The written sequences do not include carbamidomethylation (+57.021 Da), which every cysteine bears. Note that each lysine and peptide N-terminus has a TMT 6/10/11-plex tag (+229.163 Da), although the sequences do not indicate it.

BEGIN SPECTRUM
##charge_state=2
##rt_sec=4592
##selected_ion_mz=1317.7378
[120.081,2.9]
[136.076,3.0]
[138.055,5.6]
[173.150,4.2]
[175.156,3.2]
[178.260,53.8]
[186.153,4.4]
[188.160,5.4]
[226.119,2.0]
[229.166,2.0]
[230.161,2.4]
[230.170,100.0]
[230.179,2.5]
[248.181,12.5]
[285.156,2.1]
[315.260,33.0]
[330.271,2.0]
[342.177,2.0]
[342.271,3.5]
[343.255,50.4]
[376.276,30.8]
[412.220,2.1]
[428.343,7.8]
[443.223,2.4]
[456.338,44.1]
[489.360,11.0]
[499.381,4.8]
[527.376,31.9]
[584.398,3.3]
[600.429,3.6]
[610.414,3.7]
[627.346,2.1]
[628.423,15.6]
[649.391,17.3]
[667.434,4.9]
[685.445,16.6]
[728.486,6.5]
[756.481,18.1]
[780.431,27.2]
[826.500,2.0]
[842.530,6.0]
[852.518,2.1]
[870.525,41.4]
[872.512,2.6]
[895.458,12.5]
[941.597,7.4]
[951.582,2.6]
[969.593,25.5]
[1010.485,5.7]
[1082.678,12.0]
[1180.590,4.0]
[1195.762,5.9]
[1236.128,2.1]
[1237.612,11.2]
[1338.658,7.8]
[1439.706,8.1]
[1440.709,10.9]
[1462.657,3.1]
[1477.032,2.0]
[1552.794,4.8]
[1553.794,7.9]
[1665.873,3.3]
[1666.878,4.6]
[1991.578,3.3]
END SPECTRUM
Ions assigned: 230.170 (cleaved tag) | 285.156 (int(ANV)) | 315.260 (a(1)) | 342.177 (int(GANV)) | 343.255 (b(1)) | 376.276 (y(1)) | 428.343 (a(2)) | 456.338 (b(2)) | 489.360 (y(2)) | 499.381 (a(3)) | 527.376 (b(3)) | 600.429 (a(4)) | 610.414 (b(4)-H2O) | 628.423 (b(4)) | 649.391 (y(3)) | 667.434 (b(5)-H2O) | 685.445 (b(5)) | 728.486 (a(6)) | 756.481 (b(6)) | 780.431 (y(4)) | 842.530 (a(7)) | 852.518 (b(7)-H2O) | 870.525 (b(7)) | 895.458 (y(5)) | 941.597 (a(8)) | 951.582 (b(8)-H2O) | 969.593 (b(8)) | 1010.485 (y(6)) | 1082.678 (b(9)) | 1180.590 (y(8)) | 1195.762 (b(10)) | 1237.612 (y(9)) | 1338.658 (y(10)) | 1439.706 (y(11)) | 1440.709 (y(11) M+1) | 1552.794 (y(12)) | 1553.794 (y(12) M+1) | 1665.873 (y(13)) | 1666.878 (y(13) M+1)
Sequences that fit: {"ILATGANVILTTGGIDDMCLK": "99%"}
Monoisotopic mass: 2633.4538 Da
Cleavages seen: 19 of 20
Organism: Cricetulus griseus
Order not shown by the fragments: G14-I15

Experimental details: Sample source (organism): Cricetulus griseus. Proteolysis: trypsin. The spectra come from Orbitrap Fusion Lumos, and fragmentation was by HCD.